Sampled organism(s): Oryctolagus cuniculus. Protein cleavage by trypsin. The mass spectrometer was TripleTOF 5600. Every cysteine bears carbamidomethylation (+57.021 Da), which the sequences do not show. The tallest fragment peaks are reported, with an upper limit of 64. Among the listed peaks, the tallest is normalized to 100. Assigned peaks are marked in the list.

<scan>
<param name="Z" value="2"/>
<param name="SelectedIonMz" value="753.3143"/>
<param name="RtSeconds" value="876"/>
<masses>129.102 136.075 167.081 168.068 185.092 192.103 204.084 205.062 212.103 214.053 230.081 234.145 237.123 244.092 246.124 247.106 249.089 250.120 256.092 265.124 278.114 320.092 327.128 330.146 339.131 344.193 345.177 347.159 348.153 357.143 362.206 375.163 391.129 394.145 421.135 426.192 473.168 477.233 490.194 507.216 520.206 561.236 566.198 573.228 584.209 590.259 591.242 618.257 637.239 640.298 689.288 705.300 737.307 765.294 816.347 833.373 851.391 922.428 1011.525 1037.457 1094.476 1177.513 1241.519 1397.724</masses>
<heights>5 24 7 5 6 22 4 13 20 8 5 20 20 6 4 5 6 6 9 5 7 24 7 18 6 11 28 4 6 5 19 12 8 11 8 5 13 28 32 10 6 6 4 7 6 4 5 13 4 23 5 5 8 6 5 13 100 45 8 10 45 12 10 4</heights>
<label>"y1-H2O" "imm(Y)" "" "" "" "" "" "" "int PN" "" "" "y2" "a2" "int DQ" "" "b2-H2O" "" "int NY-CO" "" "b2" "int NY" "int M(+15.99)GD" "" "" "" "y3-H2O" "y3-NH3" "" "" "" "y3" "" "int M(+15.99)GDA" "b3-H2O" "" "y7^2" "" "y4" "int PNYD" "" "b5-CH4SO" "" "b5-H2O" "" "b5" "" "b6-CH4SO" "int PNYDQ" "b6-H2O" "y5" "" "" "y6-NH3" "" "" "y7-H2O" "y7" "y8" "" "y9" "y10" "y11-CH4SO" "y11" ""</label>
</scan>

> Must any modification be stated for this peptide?
Yes, specifically oxidation on M3.

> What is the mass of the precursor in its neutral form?
1504.614 Da; that is (m/z − 1.00728) times 2.

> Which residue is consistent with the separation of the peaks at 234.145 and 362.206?
Between the peaks lies a gap of 128.061, matching glutamine (Q), for which the residue mass is 128.059.

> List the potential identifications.
1. YTM(+15.99)GDAPNYDQSK (99%)

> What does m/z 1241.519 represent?
m/z 1241.519: y11, the last 11 residues (MGDAPNYDQSK), charge 1+.

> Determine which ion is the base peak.
Peak at m/z 851.391, assigned y7: the last 7 residues (PNYDQSK), charge 1+.

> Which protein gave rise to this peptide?
Glutathione S-transferase Mu 1 (P46409), residues 33 to 45 (other genes whose proteins hold it: 1).

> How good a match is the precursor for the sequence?
With a calculated m/z of 753.3143, the error comes to 0.0 ppm.